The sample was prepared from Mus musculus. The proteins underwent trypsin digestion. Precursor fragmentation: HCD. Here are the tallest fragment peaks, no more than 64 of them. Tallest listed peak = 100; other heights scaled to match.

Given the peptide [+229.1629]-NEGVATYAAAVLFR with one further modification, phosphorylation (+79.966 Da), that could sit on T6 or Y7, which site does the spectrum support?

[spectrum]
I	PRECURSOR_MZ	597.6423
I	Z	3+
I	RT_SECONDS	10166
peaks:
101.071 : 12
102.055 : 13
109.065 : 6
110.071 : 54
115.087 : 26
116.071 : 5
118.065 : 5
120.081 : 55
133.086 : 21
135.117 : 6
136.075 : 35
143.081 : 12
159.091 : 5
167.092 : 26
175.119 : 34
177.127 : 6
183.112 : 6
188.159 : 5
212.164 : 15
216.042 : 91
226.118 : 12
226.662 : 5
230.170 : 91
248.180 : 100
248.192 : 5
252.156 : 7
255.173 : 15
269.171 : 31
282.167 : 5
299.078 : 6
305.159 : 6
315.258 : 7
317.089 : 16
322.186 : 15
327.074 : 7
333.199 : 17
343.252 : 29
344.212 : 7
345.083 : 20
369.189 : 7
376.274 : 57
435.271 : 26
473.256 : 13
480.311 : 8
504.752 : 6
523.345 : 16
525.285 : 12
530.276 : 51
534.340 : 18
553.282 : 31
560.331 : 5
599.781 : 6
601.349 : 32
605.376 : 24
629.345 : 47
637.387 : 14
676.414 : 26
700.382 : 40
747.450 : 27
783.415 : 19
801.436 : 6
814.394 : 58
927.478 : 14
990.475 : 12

Supporting ion data: b6 at 801.436 and y8 at 990.475. Fit: Y7, not T6. Y7 carries the modification: [+229.1629]-NEGVATY[+79.9663]AAAVLFR.

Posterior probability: 99%
Marked peaks: 102.055 = imm. E, 120.081 = imm. F, 136.075 = imm. Y, 175.119 = y1, 216.042 = imm. Y(ph), 230.170 = intact tag, 305.159 = y2-NH3, 322.186 = y2, 344.212 = b1, 435.271 = y3, 473.256 = b2, 530.276 = b3, 534.340 = y4, 601.349 = a4, 605.376 = y5, 629.345 = b4, 676.414 = y6, 700.382 = b5, 747.450 = y7, 783.415 = b6-H2O, 801.436 = b6, 990.475 = y8